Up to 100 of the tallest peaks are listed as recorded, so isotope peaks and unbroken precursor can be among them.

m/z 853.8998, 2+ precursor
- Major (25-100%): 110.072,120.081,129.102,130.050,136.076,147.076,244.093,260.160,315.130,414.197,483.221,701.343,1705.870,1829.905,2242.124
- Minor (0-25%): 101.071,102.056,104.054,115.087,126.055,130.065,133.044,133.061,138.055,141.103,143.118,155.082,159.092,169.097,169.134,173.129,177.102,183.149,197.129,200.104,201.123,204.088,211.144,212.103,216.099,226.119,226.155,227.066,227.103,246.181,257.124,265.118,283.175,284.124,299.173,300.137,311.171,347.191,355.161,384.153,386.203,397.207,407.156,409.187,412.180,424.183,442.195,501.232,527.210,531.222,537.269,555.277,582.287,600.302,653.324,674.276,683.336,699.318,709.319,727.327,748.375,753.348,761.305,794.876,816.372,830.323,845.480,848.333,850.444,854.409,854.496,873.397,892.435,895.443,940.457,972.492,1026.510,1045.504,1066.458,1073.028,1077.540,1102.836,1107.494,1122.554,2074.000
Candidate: DQAVSVSFGDPEGASLQ
Chance of being right: 0.99
Elemental formula: C72H111N19O29
Monoisotopic mass: 1705.7795 Da
Precursor mass error: +3.2 ppm
Share of listed intensity explained: 49%
Bond coverage: 11 of 16
Source protein: Alpha-defensin 24 (Defa24, Q5G865)
Position in protein: 39-55
Organism: Mus musculus
Order not fixed by the main ion series: D1-Q2, S7-F8, P11-A14
Annotated peaks:
ion	m/z
Imm-Q	101.071
Imm-E	102.056
Imm-F	120.081
y1-NH3	130.050
y1	147.076
internal SL-CO	173.129
internal QA	200.104
internal SL	201.123
a2	216.099
b2-NH3	227.066
internal PE	227.103
b2	244.093
y2	260.160
internal PEG	284.124
internal QAV	299.173
b3	315.130
y3	347.191
internal PEGA	355.161
a4	386.203
internal SFGD	407.156
b4	414.197
internal PEGAS	442.195
b5-H2O	483.221
b5	501.232
internal PEGASL	555.277
b6-H2O	582.287
b6	600.302
y7-H2O	683.336
y7	701.343
y8	816.372
y9	873.397
y11	1107.494

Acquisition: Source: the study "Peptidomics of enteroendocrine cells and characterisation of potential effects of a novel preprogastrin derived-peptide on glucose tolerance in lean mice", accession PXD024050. This sample is of Mus musculus origin. Sample preparation did not include digestion with a protease. Spectra from Q Exactive.